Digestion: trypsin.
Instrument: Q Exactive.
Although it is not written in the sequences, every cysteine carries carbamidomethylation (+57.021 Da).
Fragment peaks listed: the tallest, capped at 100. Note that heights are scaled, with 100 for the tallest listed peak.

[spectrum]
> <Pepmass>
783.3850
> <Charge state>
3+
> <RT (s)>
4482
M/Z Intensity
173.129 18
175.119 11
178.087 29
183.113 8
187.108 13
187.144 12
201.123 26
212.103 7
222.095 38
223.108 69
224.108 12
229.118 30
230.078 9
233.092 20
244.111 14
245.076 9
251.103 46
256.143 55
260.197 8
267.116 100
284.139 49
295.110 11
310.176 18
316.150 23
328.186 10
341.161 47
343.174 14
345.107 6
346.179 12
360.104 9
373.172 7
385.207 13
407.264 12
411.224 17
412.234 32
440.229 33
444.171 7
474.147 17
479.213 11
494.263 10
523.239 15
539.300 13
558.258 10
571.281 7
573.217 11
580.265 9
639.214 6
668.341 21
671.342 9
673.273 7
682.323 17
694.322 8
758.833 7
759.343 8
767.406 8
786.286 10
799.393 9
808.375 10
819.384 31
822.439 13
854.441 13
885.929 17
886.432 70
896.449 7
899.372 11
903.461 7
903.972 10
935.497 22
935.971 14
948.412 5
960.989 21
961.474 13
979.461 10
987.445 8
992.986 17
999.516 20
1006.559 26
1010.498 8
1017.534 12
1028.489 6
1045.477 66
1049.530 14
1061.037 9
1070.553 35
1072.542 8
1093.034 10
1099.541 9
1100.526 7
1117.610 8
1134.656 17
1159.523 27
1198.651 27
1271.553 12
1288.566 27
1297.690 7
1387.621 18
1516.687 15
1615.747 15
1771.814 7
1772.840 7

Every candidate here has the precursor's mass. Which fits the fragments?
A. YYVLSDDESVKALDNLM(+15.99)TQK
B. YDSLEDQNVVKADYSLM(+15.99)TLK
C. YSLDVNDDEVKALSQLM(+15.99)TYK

Chosen: C (YSLDVNDDEVKALSQLM(+15.99)TYK). The b and y ions that match come to 2 for A, 3 for B and 15 for C.

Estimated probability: 0.99
Fragment ions: a2 223.108, b2-H2O 233.092, b2 251.103, y2 310.176, internal SLD 316.150, internal LDV 328.186, b3-H2O 346.179, internal DDE 360.104, y3 411.224, internal DVND 444.171, internal NDDE 474.147, b4 479.213, y4-CH4SO 494.263, y4 558.258, y5 671.342, y6 799.393, y7-CH4SO 822.439, y15 2+ 885.929, y7 886.432, y17 2+ 992.986, y8 999.516, y9-CH4SO 1006.559, y18 2+ 1049.530, y19-CH4SO 2+ 1061.037, y9 1070.553, y19 2+ 1093.034, y10-CH4SO 1134.656, y10 1198.651
Probably mixed in: MYPWGVVEVENPEHCDFIK [z=3] - y2 260.197, b2 295.110, y3 407.264, y5 682.323, y6 819.384, y8 1045.477, y9 1159.523, y10 1288.566, y11 1387.621, y13 1615.747